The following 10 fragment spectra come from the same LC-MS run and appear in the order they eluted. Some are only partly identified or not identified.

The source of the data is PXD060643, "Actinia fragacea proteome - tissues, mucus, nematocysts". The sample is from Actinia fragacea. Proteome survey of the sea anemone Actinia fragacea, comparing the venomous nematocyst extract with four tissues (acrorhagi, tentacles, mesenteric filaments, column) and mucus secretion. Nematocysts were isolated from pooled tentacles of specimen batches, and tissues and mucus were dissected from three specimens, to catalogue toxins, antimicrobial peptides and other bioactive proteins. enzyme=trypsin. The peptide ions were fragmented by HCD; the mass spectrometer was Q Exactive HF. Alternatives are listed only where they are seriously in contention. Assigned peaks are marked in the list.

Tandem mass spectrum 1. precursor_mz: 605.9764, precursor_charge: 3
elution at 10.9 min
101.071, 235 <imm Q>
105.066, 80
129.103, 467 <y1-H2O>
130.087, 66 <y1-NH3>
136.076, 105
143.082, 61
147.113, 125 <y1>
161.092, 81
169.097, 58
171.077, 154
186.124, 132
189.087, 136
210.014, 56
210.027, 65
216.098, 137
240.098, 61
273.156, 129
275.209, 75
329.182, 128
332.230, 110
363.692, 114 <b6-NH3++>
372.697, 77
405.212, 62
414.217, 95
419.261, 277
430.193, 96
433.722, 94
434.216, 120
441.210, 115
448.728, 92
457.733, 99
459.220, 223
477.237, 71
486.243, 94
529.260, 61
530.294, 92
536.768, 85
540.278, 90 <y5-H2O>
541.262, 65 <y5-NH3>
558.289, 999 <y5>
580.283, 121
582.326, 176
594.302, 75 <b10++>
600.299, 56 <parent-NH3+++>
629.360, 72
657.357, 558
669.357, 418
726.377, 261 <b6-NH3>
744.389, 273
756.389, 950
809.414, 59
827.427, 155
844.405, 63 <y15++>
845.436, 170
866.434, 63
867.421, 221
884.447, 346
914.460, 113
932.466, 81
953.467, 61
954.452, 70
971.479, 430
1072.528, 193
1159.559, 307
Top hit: KEDKQ[Deamidated]LQQSTADAPQK (prob. 25%); KEDKQLQ[Deamidated]QSTADAPQK (prob. 10%); KEDKQLQQ[Deamidated]STADAPQK (prob. 10%)
Same sequence; the site is what is uncertain.
Measured neutral mass: 1814.907 Da

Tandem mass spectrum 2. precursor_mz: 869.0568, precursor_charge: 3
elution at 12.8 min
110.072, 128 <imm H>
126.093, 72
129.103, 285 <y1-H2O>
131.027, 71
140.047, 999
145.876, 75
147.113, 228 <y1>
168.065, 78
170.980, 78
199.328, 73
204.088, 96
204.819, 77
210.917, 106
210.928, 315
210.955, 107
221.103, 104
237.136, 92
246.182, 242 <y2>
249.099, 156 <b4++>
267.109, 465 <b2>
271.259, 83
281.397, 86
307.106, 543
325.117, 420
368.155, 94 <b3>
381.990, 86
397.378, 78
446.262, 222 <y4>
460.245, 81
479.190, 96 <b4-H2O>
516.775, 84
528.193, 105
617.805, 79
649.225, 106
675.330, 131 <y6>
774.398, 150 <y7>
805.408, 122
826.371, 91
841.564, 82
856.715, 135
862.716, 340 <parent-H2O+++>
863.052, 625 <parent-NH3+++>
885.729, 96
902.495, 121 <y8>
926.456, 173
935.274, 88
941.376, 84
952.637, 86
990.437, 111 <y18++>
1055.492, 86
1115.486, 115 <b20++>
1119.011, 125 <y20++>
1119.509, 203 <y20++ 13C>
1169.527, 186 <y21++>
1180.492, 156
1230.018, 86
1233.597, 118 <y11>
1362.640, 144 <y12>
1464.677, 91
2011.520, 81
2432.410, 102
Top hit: EHTEKDSENATESDEKVNDAEVK as its M+1 isotope (prob. 98%)
PTMs: none; Share of listed intensity explained: 43%; Measured neutral mass: 2604.149 Da (M+1 peak); Order not shown by the fragments: E1-H2, D6-T11, S13-E15, N18-D19

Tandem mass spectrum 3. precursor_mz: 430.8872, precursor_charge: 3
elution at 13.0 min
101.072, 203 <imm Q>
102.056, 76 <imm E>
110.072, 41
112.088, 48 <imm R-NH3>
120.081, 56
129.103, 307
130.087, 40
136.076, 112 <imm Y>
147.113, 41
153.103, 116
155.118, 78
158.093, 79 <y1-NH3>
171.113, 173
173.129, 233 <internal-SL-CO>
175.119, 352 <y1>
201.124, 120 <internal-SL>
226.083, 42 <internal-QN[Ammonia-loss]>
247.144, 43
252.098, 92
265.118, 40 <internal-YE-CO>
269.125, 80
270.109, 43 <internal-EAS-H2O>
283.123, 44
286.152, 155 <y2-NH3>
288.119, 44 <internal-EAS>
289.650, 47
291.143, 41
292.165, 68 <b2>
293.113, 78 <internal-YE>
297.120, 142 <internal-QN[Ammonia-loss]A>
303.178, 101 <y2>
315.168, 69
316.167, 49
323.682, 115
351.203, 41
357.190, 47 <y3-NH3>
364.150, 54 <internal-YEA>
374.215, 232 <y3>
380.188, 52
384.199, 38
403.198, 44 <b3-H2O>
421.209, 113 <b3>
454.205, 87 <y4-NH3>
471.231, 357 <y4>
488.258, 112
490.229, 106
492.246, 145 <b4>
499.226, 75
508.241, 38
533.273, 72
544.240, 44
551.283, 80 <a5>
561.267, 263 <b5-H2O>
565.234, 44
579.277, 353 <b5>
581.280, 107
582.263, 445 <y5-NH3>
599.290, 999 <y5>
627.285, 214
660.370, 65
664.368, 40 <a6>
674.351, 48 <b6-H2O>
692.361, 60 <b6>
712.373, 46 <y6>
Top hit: KYEASLQN[Ammonia-loss]AQR (prob. 70%)
Measured neutral mass: 1289.640 Da

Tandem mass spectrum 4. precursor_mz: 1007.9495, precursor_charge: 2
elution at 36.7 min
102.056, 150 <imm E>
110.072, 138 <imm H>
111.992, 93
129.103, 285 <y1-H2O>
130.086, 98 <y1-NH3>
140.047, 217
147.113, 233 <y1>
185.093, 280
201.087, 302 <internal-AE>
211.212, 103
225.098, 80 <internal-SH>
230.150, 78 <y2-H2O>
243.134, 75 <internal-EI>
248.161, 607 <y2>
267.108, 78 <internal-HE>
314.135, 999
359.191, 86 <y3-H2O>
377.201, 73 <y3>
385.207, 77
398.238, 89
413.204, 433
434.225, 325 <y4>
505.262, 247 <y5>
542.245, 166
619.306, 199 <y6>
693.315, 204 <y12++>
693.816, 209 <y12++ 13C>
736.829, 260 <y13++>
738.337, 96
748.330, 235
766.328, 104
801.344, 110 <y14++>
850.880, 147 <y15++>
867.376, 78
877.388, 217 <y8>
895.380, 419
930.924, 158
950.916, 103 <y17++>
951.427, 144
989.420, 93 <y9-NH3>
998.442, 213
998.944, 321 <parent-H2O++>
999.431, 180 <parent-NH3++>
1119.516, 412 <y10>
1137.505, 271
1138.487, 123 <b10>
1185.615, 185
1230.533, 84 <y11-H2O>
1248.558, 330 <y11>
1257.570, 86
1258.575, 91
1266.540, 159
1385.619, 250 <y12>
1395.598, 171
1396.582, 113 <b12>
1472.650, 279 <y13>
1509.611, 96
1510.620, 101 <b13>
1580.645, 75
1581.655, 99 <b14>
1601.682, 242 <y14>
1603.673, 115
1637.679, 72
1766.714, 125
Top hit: [Carbamyl]-AAEVESHEIEEENAGETK (prob. 70%)
Measured neutral mass: 2013.884 Da

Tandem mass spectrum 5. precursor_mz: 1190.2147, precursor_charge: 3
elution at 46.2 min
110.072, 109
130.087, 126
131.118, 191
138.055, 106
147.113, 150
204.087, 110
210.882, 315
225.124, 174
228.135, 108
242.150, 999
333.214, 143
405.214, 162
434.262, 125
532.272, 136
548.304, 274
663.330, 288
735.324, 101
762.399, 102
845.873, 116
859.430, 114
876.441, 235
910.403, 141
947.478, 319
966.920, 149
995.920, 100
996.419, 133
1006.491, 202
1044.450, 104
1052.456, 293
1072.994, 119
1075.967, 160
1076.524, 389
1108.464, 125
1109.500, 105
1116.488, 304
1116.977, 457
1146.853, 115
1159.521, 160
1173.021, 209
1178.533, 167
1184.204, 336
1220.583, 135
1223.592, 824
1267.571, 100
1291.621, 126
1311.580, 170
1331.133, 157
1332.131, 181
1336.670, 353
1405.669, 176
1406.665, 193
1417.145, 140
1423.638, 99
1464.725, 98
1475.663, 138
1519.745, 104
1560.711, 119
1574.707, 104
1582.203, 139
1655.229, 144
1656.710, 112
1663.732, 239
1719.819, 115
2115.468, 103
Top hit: unknown
Measured neutral mass: 3567.622 Da

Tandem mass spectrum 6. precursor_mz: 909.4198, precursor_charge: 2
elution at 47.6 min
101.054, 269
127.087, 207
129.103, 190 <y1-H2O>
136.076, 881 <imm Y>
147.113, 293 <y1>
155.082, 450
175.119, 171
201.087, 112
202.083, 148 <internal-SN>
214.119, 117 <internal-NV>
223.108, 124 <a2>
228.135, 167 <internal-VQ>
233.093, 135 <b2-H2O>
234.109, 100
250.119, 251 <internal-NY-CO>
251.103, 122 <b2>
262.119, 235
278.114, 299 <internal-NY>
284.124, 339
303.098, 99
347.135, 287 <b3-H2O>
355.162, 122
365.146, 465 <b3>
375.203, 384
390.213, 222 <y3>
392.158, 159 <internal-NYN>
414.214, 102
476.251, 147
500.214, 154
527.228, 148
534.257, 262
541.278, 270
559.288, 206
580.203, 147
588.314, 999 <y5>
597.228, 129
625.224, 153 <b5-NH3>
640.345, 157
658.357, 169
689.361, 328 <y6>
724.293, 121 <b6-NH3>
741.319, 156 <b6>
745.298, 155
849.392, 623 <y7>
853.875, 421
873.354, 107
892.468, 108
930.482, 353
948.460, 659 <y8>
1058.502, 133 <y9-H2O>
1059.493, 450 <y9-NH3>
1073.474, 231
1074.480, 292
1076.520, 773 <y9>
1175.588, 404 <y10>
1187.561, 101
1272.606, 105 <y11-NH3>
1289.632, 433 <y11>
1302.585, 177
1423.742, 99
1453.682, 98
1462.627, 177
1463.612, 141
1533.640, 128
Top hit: YSNYNVQVC[Carbamidomethyl]TPTGWK as its M+1 isotope (prob. 99%)
PTMs: carbamidomethylation on C9; Share of listed intensity explained: 57%; Measured neutral mass: 1816.825 Da (M+1 peak); Order not shown by the fragments: Y1-S2, P11-T12, G13-W14

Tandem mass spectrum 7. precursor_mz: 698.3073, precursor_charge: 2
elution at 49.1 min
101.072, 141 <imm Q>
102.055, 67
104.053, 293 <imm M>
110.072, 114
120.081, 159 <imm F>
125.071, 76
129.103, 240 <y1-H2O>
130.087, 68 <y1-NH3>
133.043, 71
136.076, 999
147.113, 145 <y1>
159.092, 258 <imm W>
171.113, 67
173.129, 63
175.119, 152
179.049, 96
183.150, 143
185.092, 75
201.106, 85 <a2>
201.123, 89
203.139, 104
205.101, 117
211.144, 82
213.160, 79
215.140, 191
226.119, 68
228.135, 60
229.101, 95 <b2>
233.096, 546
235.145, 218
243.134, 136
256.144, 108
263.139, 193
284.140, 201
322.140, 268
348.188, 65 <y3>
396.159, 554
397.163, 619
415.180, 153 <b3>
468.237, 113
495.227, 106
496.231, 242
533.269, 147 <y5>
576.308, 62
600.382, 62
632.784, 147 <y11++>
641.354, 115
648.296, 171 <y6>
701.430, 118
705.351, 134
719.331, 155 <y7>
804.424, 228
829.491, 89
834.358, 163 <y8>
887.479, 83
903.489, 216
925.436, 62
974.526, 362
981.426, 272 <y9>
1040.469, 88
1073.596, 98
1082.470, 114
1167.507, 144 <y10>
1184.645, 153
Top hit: MPWFDAN[Deamidated]GQSNK (prob. 99%)
PTMs: deamidation on N7; Share of listed intensity explained: 27%; Measured neutral mass: 1394.600 Da; Order not shown by the fragments: G8-Q9, S10-N11

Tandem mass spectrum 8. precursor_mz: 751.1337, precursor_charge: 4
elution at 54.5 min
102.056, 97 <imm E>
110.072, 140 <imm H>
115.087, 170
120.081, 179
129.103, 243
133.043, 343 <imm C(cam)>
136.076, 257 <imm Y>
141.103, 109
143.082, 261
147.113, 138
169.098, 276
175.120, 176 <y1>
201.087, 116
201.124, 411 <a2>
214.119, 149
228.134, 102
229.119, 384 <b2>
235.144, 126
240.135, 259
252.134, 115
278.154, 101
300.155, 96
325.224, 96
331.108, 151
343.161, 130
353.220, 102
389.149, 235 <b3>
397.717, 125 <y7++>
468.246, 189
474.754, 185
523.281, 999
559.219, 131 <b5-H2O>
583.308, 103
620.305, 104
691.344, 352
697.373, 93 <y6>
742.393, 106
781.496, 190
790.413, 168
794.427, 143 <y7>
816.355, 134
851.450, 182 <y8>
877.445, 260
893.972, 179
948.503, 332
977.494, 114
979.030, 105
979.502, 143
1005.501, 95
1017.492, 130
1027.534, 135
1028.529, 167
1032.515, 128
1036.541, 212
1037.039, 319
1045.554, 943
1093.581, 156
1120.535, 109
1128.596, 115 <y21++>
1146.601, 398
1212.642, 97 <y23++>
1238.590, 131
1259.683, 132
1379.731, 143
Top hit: VEC[Carbamidomethyl]STPAPIDAVVYQHLTPAGPSANIHR as its M+1 isotope (prob. 80%); VEC[Carbamidomethyl]STPAPIDAVVYQHLTAPGPSANIHR as its M+1 isotope (prob. 5%)
The peaks leave doubt about the order of one residue pair.
Measured neutral mass: 3000.506 Da (M+1 peak)

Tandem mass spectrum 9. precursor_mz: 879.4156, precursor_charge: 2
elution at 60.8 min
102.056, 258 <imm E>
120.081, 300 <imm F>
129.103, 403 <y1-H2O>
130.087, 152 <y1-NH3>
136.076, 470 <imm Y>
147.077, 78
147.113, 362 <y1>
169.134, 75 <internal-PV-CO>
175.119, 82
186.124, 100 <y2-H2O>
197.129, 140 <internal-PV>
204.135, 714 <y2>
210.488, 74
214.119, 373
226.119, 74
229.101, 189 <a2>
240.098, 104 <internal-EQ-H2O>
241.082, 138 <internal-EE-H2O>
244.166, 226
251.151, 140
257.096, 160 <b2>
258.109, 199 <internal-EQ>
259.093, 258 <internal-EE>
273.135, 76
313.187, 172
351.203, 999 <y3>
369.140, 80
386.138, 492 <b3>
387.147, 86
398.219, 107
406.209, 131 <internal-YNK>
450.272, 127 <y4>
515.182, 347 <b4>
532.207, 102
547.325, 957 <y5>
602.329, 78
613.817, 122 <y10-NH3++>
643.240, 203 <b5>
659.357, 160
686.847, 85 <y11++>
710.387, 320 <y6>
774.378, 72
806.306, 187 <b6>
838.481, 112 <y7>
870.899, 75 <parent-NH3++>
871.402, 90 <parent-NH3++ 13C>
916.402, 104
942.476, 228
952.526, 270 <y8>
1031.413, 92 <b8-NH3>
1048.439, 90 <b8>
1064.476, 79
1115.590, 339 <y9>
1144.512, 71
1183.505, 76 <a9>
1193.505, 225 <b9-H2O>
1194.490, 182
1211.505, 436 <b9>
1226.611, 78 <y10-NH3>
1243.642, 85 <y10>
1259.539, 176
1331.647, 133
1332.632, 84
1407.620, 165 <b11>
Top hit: C[Pyro-carbamidomethyl]LEEQYNKYPVFGK (prob. 75%)
Measured neutral mass: 1756.817 Da

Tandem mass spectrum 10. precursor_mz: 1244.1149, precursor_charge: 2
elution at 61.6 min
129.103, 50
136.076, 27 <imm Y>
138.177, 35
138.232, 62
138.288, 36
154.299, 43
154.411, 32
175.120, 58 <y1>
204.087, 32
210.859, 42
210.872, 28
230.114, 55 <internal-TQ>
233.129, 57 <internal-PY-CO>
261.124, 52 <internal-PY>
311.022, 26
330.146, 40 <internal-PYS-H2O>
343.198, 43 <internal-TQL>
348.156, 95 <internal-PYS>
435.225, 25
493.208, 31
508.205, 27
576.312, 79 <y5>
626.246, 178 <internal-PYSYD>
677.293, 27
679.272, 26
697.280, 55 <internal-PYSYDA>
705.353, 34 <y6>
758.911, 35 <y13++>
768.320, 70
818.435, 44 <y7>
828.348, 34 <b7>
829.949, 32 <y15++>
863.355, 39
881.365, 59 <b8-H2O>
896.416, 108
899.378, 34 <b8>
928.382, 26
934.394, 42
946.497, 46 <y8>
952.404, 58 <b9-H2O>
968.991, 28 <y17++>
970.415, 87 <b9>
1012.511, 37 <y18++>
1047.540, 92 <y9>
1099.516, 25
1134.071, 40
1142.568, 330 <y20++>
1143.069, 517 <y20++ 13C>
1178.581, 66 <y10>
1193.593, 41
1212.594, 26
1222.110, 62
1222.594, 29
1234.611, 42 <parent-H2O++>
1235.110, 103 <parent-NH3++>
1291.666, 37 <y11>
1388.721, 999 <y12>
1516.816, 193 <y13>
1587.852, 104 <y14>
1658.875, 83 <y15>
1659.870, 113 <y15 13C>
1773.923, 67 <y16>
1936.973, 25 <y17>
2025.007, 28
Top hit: TTPYSYDAAKPLMTQLESSVQR as its M+1 isotope (prob. 99%)
PTMs: none; Share of listed intensity explained: 79%; Measured neutral mass: 2486.215 Da (M+1 peak); Order not shown by the fragments: P3-Y4, S18-Q21